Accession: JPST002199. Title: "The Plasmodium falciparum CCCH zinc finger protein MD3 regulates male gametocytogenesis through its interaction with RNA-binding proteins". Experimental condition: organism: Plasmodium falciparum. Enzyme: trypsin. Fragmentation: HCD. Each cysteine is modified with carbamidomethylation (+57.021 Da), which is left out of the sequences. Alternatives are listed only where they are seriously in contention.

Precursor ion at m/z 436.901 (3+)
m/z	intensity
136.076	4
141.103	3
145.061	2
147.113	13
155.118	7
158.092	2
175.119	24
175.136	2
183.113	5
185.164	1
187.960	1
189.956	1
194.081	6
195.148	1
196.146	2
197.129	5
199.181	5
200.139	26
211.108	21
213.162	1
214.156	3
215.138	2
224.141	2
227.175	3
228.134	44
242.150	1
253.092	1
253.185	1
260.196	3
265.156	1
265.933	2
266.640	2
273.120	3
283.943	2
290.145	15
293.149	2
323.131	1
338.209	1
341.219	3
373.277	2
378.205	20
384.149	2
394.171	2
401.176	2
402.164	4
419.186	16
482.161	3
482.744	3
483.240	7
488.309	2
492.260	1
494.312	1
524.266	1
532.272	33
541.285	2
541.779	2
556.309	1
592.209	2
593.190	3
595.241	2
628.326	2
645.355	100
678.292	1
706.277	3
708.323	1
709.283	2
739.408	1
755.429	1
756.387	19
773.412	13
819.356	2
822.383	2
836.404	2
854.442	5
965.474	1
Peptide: NIVQDNHDIIK
How sure: near certain
Formula: C56H93N17O19
Theoretical neutral mass: 1307.6834 Da
Cleavages seen: 7 of 10
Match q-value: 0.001
Precursor neutral mass: 1307.681 Da
Stretches of unproven order: N1-I2, V3-Q4, N6-H7
Annotation:
  228.13 b2
  200.14 a2
  211.11 b2-NH3
  147.11 y1
  483.24 y8-NH3++
  854.44 y7
  341.22 IVQ internal
  482.16 DNHD internal
  260.20 y2
  482.74 y8-H2O++
  541.29 y9++
  488.31 y4
  373.28 y3
  965.47 y8-NH3
  739.41 y6